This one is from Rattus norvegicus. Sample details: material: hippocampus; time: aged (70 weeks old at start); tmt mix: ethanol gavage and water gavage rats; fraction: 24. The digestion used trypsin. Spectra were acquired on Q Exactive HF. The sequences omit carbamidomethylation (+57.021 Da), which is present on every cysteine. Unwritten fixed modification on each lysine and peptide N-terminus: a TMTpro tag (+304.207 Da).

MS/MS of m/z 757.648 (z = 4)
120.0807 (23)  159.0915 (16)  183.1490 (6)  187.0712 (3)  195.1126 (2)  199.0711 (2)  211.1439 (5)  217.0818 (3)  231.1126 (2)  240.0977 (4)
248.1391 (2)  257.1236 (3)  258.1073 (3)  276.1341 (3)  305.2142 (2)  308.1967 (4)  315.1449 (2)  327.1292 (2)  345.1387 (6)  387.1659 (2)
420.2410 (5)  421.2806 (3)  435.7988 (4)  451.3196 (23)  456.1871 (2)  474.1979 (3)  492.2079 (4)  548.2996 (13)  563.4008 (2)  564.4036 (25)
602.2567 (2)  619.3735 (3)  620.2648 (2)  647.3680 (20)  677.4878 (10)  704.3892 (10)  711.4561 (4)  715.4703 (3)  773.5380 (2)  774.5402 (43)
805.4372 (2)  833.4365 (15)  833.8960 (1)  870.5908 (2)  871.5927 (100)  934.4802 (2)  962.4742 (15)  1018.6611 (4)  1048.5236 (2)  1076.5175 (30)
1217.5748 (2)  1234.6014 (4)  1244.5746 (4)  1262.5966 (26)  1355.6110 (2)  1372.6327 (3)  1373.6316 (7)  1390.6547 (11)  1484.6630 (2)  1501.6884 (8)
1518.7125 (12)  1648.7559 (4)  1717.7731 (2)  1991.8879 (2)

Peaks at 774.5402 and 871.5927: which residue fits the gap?
A difference of 97.0525 is observed; it matches proline (P), residue mass 97.0528.

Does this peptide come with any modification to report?
No, none to report.

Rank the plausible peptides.
DQVGEENWQQFSEQFPPLLK (secure)

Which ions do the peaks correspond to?
120.08 = imm(F), 159.09 = imm(W), 183.15 = internal PL-28, 187.07 = internal GE, 195.11 = internal PP, 199.07 = internal SE-18, 211.14 = internal PL, 217.08 = internal SE, 240.10 = internal EQ-18, 248.14 = internal QF-28, 257.12 = internal QQ, 258.11 = internal EQ, 276.13 = internal QF, 305.21 = intact tag, 308.20 = internal PPL, 315.14 = internal WQ, 327.13 = internal SEQ-18, 345.14 = internal SEQ, 420.24 = b1, 421.28 = internal PPLL, 451.32 = y1, 492.21 = internal QFSE, 548.30 = b2, 564.40 = y2, 619.37 = a3, 647.37 = b3, 677.49 = y3, 704.39 = b4, 774.54 = y4, 805.44 = a5, 833.44 = b5, 871.59 = y5, 934.48 = a6, 962.47 = b6, 1018.66 = y6, 1048.52 = a7, 1076.52 = b7, 1234.60 = a8, 1244.57 = b8-18, 1262.60 = b8, 1372.63 = b9-18, 1373.63 = b9-17, 1390.65 = b9, 1501.69 = b10-17, 1518.71 = b10, 1648.76 = b11-17, 1991.89 = b14-18